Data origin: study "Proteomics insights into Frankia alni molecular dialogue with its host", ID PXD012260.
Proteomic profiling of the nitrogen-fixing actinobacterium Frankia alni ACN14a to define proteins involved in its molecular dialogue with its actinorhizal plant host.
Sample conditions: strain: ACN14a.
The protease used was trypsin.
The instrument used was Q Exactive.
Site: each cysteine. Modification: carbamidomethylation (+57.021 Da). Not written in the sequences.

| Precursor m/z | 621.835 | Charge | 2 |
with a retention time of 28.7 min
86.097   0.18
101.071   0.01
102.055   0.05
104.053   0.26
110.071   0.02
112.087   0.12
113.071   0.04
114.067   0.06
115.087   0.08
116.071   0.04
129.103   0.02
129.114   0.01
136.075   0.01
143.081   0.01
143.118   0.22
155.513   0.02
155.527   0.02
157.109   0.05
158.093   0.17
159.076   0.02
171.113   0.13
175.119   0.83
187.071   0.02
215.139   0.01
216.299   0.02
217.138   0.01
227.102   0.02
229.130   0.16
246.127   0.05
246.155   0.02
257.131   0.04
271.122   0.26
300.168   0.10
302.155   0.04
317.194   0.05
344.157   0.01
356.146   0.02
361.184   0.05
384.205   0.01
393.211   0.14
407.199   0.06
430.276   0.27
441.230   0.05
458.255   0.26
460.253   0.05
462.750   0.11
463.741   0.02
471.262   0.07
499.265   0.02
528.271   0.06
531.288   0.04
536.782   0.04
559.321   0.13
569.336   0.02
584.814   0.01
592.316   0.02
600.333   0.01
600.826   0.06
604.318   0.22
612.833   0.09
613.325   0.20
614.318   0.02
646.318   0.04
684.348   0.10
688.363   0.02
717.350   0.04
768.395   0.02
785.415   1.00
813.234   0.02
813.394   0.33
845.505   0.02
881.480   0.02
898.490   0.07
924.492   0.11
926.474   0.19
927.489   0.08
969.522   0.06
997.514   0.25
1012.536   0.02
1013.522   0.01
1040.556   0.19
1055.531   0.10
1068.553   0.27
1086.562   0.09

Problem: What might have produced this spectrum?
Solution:
1) GLMRPEEIAAR [0.99]

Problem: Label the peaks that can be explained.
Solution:
| m/z | ion |
|---|---|
| 86.097 | immonium L/I |
| 102.055 | immonium E |
| 104.053 | immonium M |
| 112.087 | immonium R-NH3 |
| 115.087 | internal AA-CO |
| 129.114 | immonium R |
| 143.081 | internal AA |
| 143.118 | a2 |
| 157.109 | y1-H2O |
| 158.093 | y1-NH3 |
| 171.113 | b2 |
| 175.119 | y1 |
| 227.102 | internal PE |
| 229.130 | y2-NH3 |
| 246.155 | y2 |
| 300.168 | y3-NH3 |
| 302.155 | b3 |
| 317.194 | y3 |
| 356.146 | internal PEE |
| 384.205 | y7-H2O^2 |
| 393.211 | y7^2 |
| 407.199 | b7^2 |
| 430.276 | y4 |
| 441.230 | b4-NH3 |
| 458.255 | b4 |
| 462.750 | y8-NH3^2 |
| 463.741 | b8^2 |
| 471.262 | y8^2 |
| 499.265 | b9^2 |
| 528.271 | y9-NH3^2 |
| 536.782 | y9^2 |
| 559.321 | y5 |
| 584.814 | y10-NH3^2 |
| 612.833 | p-H2O^2 |
| 613.325 | p-NH3^2 |
| 684.348 | b6 |
| 688.363 | y6 |
| 768.395 | y7-NH3 |
| 785.415 | y7 |
| 813.394 | b7 |
| 924.492 | y8-NH3 |
| 926.474 | b8 |
| 969.522 | a9 |
| 997.514 | b9 |
| 1040.556 | a10 |
| 1055.531 | y9-NH3 |
| 1068.553 | b10 |

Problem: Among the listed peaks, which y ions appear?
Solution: y1, y2, y3, y4, y5, y6, y7, y8 and y9.

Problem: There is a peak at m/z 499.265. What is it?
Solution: That peak, m/z 499.265, is b9^2: the first 9 residues (GLMRPEEIA), charge 2+.